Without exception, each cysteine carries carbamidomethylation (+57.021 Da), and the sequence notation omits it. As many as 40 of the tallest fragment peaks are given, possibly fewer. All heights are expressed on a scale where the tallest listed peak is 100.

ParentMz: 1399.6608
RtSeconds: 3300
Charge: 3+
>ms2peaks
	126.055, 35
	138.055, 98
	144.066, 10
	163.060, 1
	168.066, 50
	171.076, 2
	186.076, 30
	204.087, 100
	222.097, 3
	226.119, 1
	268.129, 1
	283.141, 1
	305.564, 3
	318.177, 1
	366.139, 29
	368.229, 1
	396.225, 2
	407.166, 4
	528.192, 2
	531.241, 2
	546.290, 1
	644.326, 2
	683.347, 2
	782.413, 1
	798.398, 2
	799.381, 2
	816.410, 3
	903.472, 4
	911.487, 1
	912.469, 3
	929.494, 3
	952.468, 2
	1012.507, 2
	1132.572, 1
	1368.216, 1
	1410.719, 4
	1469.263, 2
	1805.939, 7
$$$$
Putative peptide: unidentified
Neutral mass: 4195.961 Da

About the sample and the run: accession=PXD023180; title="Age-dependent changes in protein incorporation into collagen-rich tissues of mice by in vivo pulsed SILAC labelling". Organism of origin: Mus musculus. Sample details: treatment: pulsed SILAC heavy lysine diet. Enzyme: trypsin. Fragmentation type: HCD.